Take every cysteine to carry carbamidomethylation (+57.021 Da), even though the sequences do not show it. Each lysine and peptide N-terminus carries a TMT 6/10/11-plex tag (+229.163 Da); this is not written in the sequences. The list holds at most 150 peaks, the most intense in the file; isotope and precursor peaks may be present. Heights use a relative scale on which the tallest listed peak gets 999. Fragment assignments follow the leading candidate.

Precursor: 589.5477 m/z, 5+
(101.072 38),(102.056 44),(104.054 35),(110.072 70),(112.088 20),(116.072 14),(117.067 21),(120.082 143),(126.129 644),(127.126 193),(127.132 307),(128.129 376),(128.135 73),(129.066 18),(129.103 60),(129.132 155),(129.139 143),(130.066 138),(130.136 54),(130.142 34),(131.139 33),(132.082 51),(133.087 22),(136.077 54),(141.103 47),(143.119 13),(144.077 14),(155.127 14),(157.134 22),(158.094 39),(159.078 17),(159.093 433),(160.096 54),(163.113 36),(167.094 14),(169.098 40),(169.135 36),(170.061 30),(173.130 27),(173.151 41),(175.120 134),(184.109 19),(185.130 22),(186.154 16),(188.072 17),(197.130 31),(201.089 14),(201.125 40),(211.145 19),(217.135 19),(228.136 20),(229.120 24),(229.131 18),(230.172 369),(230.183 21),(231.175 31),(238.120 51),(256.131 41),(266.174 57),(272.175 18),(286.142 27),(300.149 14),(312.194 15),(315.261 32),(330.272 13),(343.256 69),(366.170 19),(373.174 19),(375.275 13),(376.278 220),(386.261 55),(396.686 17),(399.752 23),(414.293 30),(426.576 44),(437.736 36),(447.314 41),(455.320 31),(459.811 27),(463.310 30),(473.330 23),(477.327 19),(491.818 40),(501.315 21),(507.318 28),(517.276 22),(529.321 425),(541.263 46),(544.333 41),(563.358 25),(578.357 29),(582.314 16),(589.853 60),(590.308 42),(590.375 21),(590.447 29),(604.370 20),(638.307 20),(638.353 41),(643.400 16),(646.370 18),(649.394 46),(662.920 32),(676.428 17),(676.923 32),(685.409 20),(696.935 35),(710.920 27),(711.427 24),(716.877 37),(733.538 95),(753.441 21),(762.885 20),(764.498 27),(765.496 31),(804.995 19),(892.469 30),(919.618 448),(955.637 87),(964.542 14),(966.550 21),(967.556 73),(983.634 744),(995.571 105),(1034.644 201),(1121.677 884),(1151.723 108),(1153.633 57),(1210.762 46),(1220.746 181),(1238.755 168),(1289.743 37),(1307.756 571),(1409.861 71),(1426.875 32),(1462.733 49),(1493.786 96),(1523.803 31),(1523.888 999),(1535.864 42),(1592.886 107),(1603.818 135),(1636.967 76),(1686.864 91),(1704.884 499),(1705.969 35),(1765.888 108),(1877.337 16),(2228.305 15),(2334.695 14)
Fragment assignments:
376.278 → y1 +K
733.538 → y2 +K
919.618 → y3 +W
1034.644 → y4 +D
1121.677 → y5 +S
1307.756 → y6 +W
710.920 → y7++ +I
1535.864 → y8 +D
1592.886 → y9 +G
1705.969 → y10 +L
343.256 → b1 +L
414.293 → b2 +A
529.321 → b3 +D
983.634 → b5 +PK
1151.723 → b7 +PA
1238.755 → b8 +S
676.428 → b9++ +L
1523.888 → b11 +GD
1636.967 → b12 +I
1289.743 → y6-H2O
1220.746 → b8-H2O
753.441 → b11-H2O++
315.261 → a1
955.637 → a5
1210.762 → a8
141.103 → internal-PA-CO
159.078 → internal-AS
169.098 → internal-PA
173.130 → internal-SL-CO
201.125 → internal-SL
229.120 → internal-DI
238.120 → internal-PAS-H2O
256.131 → internal-PAS
286.142 → internal-LGD
373.174 → internal-SLGD
455.320 → internal-PK
541.263 → internal-PASLGD
159.093 → Imm-W
230.172 → tag ion
126.129 → tag reporter
127.126 → tag reporter
127.132 → tag reporter
128.129 → tag reporter
128.135 → tag reporter
129.132 → tag reporter
129.139 → tag reporter
130.136 → tag reporter
130.142 → tag reporter
131.139 → tag reporter
160.096 → Imm-W M+1
231.175 → tag ion M+1
711.427 → y7++ M+1
Candidate peptides:
1. LADPKPASLGDIWSDWKK	99%
Modifications: only the fixed ones
Chemical formula: C126[13C]16H223N27[15N]4O35
Monoisotopic mass: 2942.7041 Da
Precursor mass error: -0.7 ppm
Matched intensity: 69%
Cleavages seen: 15 of 17
Observed mass: 2942.702 Da
Peptide ends: one end was not made by the enzyme
Order taken from the database: P4-K5, P6-A7

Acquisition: Origin (species): Cupriavidus necator H16. Sample conditions: strain: H16; material: cells. enzyme=trypsin. MS/MS acquired on Q Exactive. These are deconvoluted peaks, so an ion of higher charge, the precursor included, can appear at its 1+ m/z.